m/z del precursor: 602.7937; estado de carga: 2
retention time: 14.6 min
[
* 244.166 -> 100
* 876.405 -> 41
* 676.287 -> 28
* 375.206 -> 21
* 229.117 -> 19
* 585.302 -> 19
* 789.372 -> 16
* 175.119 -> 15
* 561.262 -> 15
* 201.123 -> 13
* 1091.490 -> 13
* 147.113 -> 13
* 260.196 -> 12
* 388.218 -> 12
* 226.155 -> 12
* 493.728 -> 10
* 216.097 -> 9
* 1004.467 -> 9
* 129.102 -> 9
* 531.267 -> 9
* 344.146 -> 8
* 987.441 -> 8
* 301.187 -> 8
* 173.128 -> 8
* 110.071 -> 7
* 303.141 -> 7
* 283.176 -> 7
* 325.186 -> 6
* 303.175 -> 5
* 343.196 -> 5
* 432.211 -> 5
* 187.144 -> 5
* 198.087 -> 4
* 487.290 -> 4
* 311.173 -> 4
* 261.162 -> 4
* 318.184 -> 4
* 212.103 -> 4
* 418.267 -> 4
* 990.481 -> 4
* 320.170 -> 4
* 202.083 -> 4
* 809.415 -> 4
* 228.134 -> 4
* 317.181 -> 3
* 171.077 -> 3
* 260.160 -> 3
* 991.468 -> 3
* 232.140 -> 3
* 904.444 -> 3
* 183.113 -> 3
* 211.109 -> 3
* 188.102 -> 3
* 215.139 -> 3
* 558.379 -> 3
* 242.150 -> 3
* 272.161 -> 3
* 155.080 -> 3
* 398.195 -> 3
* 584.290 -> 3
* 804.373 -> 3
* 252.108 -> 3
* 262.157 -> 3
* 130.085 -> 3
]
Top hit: LSQSLDEEAGR (very strong, 99%)
Elemental formula: C48H81N15O21 | Mass error: -0.2 ppm | Intensity explained: 34% | Bonds covered: 9 of 10 | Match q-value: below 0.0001 | Protein: Envoplakin (EVPL, E1B9N6) | Position in protein: 1375-1385 | Protein's organism: Bos taurus | Measured neutral mass: 1203.573 Da | Stretches of unproven order: none
Ions assigned: a(2) (173.128); y(1) (175.119); b(2)-H2O (183.113); b(2) (201.123); y(2) (232.140); a(3) (301.187); y(3) (303.175); b(3)-H2O (311.173); y(9)-H2O^2+ (493.728); y(5) (561.262); y(6) (676.287); y(7) (789.372); y(8) (876.405); y(9)-NH3 (987.441); y(9) (1004.467); y(10) (1091.490)

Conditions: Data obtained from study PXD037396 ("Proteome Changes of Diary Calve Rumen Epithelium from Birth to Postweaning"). Organism of origin: Bos taurus. Sample details: strain: Holstein; material: rumen epithelium. Protein digestion was performed with trypsin. Spectra from Q Exactive HF, fragmentation method HCD.